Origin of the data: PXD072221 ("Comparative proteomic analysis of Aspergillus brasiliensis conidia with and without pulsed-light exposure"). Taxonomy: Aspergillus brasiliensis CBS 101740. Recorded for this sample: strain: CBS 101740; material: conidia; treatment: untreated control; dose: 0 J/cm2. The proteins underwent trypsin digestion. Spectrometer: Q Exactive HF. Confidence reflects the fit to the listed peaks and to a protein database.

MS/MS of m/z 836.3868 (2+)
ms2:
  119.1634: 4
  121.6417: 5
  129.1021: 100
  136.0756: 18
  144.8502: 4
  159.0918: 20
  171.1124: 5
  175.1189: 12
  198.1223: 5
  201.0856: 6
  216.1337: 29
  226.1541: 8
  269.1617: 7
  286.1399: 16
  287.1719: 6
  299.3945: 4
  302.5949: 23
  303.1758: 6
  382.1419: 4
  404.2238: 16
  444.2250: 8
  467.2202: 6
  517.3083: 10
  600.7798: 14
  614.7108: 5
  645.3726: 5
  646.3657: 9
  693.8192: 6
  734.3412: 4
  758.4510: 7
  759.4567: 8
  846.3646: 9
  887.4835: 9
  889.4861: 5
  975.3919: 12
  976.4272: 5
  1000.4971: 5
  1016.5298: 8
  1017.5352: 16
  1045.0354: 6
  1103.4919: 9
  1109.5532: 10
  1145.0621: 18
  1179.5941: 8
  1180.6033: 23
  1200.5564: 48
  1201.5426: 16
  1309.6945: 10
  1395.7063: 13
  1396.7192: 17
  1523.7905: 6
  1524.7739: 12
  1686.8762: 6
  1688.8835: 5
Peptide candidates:
  LGDWPKEYSEYER (0.99)
Modifications: none
Formula: C76H106N18O25
Calculated monoisotopic mass: 1670.7577 Da
Mass error: +0.8 ppm
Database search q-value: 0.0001
Measured neutral mass: 1670.759 Da
Order taken from the database: L1-G2, Y8-E10, Y11-E12
Assignments: 175.12 [y1], 467.22 [y3], 846.36 [y6], 975.39 [y7], 1103.49 [y8], 1200.56 [y9], 600.78 [y9++], 693.82 [y10++], 171.11 [b2], 286.14 [b3], 136.08 [imm. Y], 159.09 [imm. W]